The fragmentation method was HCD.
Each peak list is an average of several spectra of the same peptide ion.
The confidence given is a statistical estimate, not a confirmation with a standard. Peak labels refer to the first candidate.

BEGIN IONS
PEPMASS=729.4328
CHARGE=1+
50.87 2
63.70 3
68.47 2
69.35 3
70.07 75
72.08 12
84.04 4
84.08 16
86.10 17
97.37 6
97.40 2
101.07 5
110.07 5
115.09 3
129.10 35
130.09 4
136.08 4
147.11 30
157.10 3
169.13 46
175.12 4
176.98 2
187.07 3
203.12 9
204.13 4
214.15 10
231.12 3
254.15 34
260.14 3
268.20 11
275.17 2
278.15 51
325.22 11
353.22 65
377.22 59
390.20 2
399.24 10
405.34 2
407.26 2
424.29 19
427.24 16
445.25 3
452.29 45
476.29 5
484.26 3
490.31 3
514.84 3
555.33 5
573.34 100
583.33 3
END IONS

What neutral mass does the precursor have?
Mass (neutral) 728.426 Da, computed as (m/z − 1.00728) × 1.

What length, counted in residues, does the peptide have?
Length: 7 residues.

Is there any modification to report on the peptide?
No, there is none to report.

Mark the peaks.
147.11: y1
278.15: y2
377.22: y3
476.29: y4
573.34: y5
157.10: b2
254.15: b3
353.22: b4
452.29: b5
583.33: b6
260.14: y2-H2O
129.10: a2
325.22: a4
424.29: a5
555.33: a6
203.12: int(VM-CO)
231.12: int(VM)
427.24: int(PVVM)
70.07: imm. P
72.08: imm. V
84.08: imm. K-NH3

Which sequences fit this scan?
GVPVVMK, almost certain

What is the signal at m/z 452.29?
m/z 452.29 represents b5, namely the first 5 residues (GVPVV), charge 1+.